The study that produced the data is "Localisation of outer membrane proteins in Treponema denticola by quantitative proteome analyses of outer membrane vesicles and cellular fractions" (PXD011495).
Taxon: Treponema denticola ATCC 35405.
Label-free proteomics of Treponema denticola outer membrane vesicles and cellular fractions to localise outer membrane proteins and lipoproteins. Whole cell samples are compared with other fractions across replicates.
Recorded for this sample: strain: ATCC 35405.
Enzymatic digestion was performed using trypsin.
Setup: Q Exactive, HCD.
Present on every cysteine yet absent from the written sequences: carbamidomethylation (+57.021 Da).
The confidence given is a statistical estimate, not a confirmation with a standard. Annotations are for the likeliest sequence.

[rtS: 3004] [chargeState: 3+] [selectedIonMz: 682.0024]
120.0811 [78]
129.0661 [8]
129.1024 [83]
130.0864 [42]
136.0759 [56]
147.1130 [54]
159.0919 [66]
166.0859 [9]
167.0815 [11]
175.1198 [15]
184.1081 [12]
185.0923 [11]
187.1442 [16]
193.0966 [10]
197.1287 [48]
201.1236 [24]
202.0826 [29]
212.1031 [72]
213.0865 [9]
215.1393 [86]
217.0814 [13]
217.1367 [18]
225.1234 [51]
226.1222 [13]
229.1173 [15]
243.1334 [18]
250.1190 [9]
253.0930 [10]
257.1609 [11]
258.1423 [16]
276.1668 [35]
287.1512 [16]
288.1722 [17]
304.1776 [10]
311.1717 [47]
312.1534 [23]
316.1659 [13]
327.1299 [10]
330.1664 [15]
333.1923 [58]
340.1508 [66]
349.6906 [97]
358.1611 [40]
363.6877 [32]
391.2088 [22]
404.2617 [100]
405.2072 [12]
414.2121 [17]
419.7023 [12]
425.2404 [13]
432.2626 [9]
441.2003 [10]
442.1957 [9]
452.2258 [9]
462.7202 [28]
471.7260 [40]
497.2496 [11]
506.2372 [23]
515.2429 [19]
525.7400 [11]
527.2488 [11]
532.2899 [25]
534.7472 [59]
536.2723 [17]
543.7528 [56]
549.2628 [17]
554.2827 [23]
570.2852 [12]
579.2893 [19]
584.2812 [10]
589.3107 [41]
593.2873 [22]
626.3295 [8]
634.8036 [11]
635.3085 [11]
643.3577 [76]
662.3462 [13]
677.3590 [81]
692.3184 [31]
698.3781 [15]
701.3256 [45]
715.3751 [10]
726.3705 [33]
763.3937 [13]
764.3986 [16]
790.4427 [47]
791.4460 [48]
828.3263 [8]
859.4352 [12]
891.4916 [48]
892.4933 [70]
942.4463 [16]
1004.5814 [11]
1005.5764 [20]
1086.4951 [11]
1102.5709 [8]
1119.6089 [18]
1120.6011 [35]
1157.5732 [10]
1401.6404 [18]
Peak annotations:
y1-H2O	129.1024
Imm-F	120.0811
y5	643.3577
Imm-W	159.0919
b10-H2O^2+	534.7472
y2	333.1923
b10^2+	543.7528
y1	147.1130
int. PNV	311.1717
b13^2+	701.3256
y1-NH3	130.0864
b5	589.3107
b8^2+	471.7260
b6	726.3705
b6^2+	363.6877
b13-H2O^2+	692.3184
b8-H2O^2+	462.7202
b4	532.2899
b9-H2O^2+	506.2372
b11^2+	593.2873
b9^2+	515.2429
b13	1401.6404
b7^2+	414.2121
b2-NH3	287.1512
b8	942.4463
a6	698.3781
y2-NH3	316.1659
b7-H2O^2+	405.2072
y7	859.4352
b12-H2O^2+ iso1	635.3085
b10	1086.4951
int. PNVW	497.2496
b12-H2O^2+	634.8036
b2	304.1776
int. DPN	327.1299
b11-H2O^2+	584.2812
y3	432.2626
y5-NH3	626.3295
Interpretation: FRVEGHTDSGVTDPNVWK [99%]
Calculated mass: 2042.9810 Da
Error: +2.1 ppm
Explained intensity: 42%
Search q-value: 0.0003
Protein match: Flagellar motor rotation protein B (motB, F7ITV4)
Species: Treponema denticola